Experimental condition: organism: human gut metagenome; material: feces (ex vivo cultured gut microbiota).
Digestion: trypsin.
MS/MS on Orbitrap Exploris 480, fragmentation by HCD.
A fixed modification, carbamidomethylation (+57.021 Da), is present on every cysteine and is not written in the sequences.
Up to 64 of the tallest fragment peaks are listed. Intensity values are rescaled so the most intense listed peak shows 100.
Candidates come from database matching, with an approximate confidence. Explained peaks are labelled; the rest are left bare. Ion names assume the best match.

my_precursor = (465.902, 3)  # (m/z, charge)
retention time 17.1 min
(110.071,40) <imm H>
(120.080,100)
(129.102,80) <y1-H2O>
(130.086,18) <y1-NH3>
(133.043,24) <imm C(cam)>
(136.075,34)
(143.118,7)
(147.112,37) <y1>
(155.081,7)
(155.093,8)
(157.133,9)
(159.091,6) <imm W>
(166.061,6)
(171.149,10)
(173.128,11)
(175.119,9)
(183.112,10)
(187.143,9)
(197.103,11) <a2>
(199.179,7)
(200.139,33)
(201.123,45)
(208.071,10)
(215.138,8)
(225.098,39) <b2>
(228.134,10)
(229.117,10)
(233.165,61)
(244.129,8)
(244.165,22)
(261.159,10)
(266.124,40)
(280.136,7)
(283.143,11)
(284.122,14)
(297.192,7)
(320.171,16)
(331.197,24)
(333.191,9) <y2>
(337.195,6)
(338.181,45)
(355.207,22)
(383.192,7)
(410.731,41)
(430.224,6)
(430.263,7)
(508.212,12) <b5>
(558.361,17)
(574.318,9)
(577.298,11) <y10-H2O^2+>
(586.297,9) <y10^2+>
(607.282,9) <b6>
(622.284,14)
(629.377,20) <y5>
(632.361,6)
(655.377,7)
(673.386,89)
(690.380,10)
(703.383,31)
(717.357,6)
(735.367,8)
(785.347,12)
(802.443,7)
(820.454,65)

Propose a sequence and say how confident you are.
SHPGEVCPAKWK [0.99]

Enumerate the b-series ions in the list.
b2, b5 and b6.

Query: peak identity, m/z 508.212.
The identity of the m/z 508.212 peak is b5: the first 5 residues (SHPGE), charge 1+.